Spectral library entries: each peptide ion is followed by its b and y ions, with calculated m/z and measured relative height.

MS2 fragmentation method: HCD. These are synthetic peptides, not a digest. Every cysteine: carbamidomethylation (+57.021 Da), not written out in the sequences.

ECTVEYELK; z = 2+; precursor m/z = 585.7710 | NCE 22
147.113	13	y1
260.197	18	y2
290.081	26	b2
389.239	17	y3
390.711	1	y6++
391.128	5	b3
441.234	11	y7++
490.197	2	b4
521.250	9	y8++
552.303	50	y4
619.239	2	b5
681.345	100	y5
780.414	30	y6
782.303	1	b6
881.461	55	y7
911.345	1	b7
1024.429	1	b8
1041.492	1	y8

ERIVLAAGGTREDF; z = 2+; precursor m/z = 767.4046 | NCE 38
166.086	16	y1
281.113	12	y2
399.235	38	b3
498.303	7	b4
562.830	25	b11++
611.388	14	b5
627.352	13	b12++
682.425	17	b6
684.865	100	b13++
753.462	18	b7
781.348	17	y7
810.483	10	b8
852.385	25	y8
867.505	11	b9
923.422	41	y9
968.552	6	b10
1036.506	38	y10
1135.574	27	y11

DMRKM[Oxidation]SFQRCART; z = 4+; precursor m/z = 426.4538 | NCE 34
120.066	7	y1
202.092	1	b3++
247.075	2	b2
254.121	1	y4++
266.139	1	b4++
276.167	3	y2
313.492	2	y7+++
332.171	5	y5++
339.657	2	b5++
342.503	1	y8+++
347.204	7	y3
396.201	36	y6++
399.527	1	b9+++
403.176	7	b3
434.213	4	y10+++
469.735	50	y7++
486.247	41	y11+++
507.234	11	y4
513.251	100	y8++
529.927	19	y12+++
531.271	19	b4
586.769	6	y9++
650.816	2	y10++

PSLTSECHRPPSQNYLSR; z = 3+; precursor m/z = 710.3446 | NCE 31
175.119	22	y1
185.092	40	b2
298.176	14	b3
399.224	9	b4
531.272	9	y9++
534.748	7	b9++
609.323	16	y10++
675.317	7	b12++
677.852	20	y11++
757.868	32	y12++
822.389	29	y13++
865.905	70	y14++
867.432	9	y7
916.429	100	y15++
972.971	50	y16++
1016.487	76	y17++
1061.537	13	y9

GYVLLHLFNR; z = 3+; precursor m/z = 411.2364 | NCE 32
175.119	24	y1
221.092	19	b2
343.690	100	y5++
400.232	19	y6++
436.230	46	y3
456.774	23	y7++
506.309	20	y8++
549.314	86	y4
686.373	67	y5
799.457	43	y6

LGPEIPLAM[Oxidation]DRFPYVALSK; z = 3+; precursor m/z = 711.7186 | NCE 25
147.113	4	y1
171.113	4	b2
234.145	2	y2
347.229	1	y3
397.208	13	b4
510.292	13	b5
763.905	2	y13++
812.432	100	y14++
868.974	12	y15++
933.495	4	y16++
982.021	6	y17++
1010.532	8	y18++

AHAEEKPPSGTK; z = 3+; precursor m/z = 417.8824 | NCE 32
147.113	16	y1
209.103	100	b2
280.140	29	b3
293.663	56	y6++
392.214	15	y4
409.183	16	b4
489.267	83	y5
586.320	86	y6

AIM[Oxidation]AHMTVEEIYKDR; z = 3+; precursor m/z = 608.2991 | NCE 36
175.119	74	y1
185.128	47	b2
290.146	9	y2
291.156	9	y4++
418.241	37	y3
576.798	8	y9++
581.304	100	y4
694.388	43	y5
772.348	20	b7
823.431	38	y6
952.473	58	y7
1051.542	9	y8
1152.589	29	y9

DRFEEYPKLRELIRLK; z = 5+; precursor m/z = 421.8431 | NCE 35
147.113	28	y1
260.197	11	y2
272.135	15	b2
347.569	2	y8+++
419.204	11	b3
422.619	96	y10+++
464.309	7	y7++
476.973	6	y11+++
520.851	76	y8++
529.382	2	y4
548.246	16	b4
584.898	100	y9++
633.424	24	y10++
677.289	22	b5
771.509	3	y6